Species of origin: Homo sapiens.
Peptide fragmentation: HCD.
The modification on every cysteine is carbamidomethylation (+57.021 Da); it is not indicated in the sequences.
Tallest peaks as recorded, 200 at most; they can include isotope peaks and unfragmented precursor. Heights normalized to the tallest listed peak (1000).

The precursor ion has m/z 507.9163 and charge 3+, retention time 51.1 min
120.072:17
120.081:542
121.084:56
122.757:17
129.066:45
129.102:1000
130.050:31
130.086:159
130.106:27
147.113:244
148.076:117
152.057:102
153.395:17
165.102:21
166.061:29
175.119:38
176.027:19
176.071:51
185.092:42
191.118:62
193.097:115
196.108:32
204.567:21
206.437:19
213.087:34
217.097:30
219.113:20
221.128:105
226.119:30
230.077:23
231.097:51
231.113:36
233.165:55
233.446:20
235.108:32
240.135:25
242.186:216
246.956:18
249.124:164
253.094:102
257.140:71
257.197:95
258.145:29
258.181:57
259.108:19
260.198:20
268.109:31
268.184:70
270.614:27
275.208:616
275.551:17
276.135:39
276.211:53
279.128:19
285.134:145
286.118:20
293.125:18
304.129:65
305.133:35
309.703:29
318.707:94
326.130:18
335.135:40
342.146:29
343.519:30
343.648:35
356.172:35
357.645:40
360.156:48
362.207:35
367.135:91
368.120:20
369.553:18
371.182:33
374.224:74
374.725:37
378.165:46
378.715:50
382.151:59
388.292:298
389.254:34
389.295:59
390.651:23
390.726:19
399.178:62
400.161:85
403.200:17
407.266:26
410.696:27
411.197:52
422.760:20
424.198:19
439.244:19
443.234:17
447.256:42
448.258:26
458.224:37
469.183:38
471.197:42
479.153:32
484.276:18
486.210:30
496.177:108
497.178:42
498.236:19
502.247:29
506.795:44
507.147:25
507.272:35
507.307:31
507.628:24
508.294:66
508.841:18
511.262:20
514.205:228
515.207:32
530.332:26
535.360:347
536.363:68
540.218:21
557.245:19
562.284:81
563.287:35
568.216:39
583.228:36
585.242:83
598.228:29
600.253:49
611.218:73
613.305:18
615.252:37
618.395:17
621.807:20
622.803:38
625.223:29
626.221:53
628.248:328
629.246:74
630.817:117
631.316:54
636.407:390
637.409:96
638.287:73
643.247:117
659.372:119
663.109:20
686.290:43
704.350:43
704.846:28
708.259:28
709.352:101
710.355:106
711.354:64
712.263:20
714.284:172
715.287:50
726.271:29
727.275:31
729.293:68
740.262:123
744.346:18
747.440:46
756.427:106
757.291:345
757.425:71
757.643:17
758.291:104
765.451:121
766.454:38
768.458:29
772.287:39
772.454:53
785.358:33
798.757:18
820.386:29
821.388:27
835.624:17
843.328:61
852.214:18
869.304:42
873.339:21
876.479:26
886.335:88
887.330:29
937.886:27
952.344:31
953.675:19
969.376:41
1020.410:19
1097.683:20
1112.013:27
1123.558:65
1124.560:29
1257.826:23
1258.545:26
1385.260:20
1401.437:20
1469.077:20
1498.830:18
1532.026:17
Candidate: (+43.01)-AFHDNEETFLKK [99%]
Precursor mass error: +0.7 ppm
Share of listed intensity explained: 63%
Cleavages seen: 11 of 11
Source protein: Albumin (ALB, P02768)
Protein positions: 150-161
Taxon: Homo sapiens
Stretches of unproven order: none
Peak labels: Imm-F at 120.081 | Imm-F+i at 121.084 | y1-H2O at 129.102 | y1-NH3 at 130.086 | y1-H2O+i at 130.106 | y1 at 147.113 | internal-ET-H2O at 213.087 | internal-TF-CO at 221.128 | internal-DN at 230.077 | internal-ET at 231.097 | internal-TF-H2O at 231.113 | internal-LK at 242.186 | internal-TF at 249.124 | internal-HD at 253.094 | internal-FH-CO at 257.140 | y2-H2O at 257.197 | internal-FH-CO+i at 258.145 | y2-NH3 at 258.181 | y4^2 at 268.184 | y2 at 275.208 | y2+i at 276.211 | internal-FH at 285.134 | y5-H2O^2 at 309.703 | y5^2 at 318.707 | internal-ETF-H2O at 360.156 | internal-TFL at 362.207 | internal-HDN at 367.135 | a3 at 371.182 | y6-H2O^2 at 374.224 | y6-H2O^2+i at 374.725 | internal-ETF at 378.165 | y3 at 388.292 | internal-FLK at 389.254 | y3+i at 389.295 | b3 at 399.178 | internal-FHD at 400.161 | a4 at 486.210 | internal-HDNE at 496.177 | internal-HDNE+i at 497.178 | b4 at 514.205 | b4+i at 515.207 | y4 at 535.360 | y4+i at 536.363 | y9^2 at 562.284 | a5 at 600.253 | b5-NH3 at 611.218 | y5-H2O at 618.395 | y10-H2O^2 at 621.807 | b5 at 628.248 | b5+i at 629.246 | y10^2 at 630.817 | y10^2+i at 631.316 | y5 at 636.407 | y5+i at 637.409 | y11^2 at 704.350 | y11^2+i at 704.846 | a6 at 729.293 | b6-NH3 at 740.262 | y6-H2O at 747.440 | b6 at 757.291 | b6+i at 758.291 | y6 at 765.451 | y6+i at 766.454 | b7-NH3 at 869.304 | y7-H2O at 876.479 | b7 at 886.335 | b8-H2O at 969.376 | y9 at 1123.558 | y9+i at 1124.560